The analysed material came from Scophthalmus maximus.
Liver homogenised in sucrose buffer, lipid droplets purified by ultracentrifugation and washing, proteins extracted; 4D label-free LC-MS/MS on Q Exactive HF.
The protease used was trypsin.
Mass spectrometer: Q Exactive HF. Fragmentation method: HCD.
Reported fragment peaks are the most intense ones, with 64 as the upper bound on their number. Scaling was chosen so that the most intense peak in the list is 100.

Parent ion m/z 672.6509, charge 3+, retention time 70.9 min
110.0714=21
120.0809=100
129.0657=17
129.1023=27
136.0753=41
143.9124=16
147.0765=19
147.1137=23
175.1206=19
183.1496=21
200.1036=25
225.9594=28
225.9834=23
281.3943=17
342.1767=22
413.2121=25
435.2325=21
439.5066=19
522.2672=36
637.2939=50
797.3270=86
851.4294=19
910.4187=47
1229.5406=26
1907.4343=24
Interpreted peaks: 175.1206 is y(1) +R, 435.2325 is y(3) +PY, 522.2672 is y(4) +S, 637.2939 is y(5) +D, 797.3270 is y(6) +C[Carbamidomethyl], 910.4187 is y(7) +L, 1229.5406 is y(10) +GDF, 129.0657 is b(2) +GA, 200.1036 is b(3) +A, 342.1767 is b(5) +AA, 413.2121 is b(6) +A, 120.0809 is imm(F), 136.0753 is imm(Y)
Proposed peptide: GAAAAAAGVFGDFLC[Carbamidomethyl]DSPYR
Match probability: 0.99
Mods: carbamidomethylation on C15 | Formula: C89H130N24O28S | Theoretical neutral mass: 2014.9207 Da | Share of listed intensity explained: 67% | Cleavages seen: 11 of 19 | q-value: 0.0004 | Order not fixed by the main ion series: G1-A2, A7-F10, G11-F13, P18-Y19